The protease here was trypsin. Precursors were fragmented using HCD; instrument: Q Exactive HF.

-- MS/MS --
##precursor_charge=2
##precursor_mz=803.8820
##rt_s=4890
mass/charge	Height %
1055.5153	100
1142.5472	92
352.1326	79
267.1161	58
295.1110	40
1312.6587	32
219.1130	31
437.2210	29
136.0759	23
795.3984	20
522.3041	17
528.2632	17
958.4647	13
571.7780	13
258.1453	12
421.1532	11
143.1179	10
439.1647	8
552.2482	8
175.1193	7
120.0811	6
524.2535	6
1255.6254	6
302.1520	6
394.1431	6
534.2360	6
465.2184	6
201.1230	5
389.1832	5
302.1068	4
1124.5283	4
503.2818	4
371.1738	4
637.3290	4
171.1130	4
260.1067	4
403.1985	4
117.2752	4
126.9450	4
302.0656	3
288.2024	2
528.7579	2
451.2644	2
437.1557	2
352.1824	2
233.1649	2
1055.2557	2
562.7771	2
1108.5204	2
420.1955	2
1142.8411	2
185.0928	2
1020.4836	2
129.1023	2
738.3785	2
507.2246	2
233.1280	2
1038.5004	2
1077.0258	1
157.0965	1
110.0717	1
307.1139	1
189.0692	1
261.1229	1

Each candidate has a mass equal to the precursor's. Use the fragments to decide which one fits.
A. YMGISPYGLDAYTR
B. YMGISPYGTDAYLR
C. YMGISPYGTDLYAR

B fits best. For the b and y ions, the match counts are 14 for A, 18 for B and 16 for C.

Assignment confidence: 0.99
Peak identities: 136.0759 [imm Y], 143.1179 [int GI-CO], 157.0965 [int SP-CO], 171.1130 [int GI], 175.1193 [y1], 185.0928 [int SP], 189.0692 [int MG], 201.1230 [int IS], 233.1280 [int PY-CO], 258.1453 [int GIS], 261.1229 [int PY], 267.1161 [a2], 288.2024 [y2], 295.1110 [b2], 302.1520 [int MGI], 352.1326 [b3], 389.1832 [int MGIS], 437.2210 [a4], 451.2644 [y3], 465.2184 [b4], 522.3041 [y4], 524.2535 [a5], 528.2632 [y9++], 534.2360 [b5-H2O], 552.2482 [b5], 562.7771 [y10-H2O++], 571.7780 [y10++], 637.3290 [y5], 738.3785 [y6], 795.3984 [y7], 958.4647 [y8], 1038.5004 [y9-NH3], 1055.5153 [y9], 1124.5283 [y10-H2O], 1142.5472 [y10], 1255.6254 [y11], 1312.6587 [y12]